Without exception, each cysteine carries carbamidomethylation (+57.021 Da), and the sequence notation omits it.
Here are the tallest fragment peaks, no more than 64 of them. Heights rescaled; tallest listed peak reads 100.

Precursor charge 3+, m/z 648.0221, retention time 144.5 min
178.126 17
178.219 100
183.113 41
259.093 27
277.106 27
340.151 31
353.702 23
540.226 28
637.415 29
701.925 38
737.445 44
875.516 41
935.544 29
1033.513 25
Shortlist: {"(pyro)-QVEEAMLAVLHTVLLHR": "90%"}
Modifications: cyclisation to pyroglutamate on the N-terminus | Calculated mass: 1941.0506 Da | Precursor mass error: -3.2 ppm | Bonds covered: 5 of 16 | Observed mass: 1941.044 Da | Stretches of unproven order: Q1-E3, M6-L10, H11-T12, V13-R17
Fragment matches: 737.445: y_13(2+), 183.113: a_2, 875.516: y_7, 701.925: y_12(2+), 340.151: b_3, 637.415: y_5, 540.226: b_5, 259.093: int EE

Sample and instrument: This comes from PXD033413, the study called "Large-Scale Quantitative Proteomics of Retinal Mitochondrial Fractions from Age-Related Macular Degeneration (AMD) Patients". The sample was taken from Homo sapiens. The sample: material: retinal pigment epithelium, organelle-enriched fraction; clinical group: no AMD (Minnesota Grading System stage 1). Digestion was done with trypsin. The mass spectrometer was Orbitrap Fusion Lumos.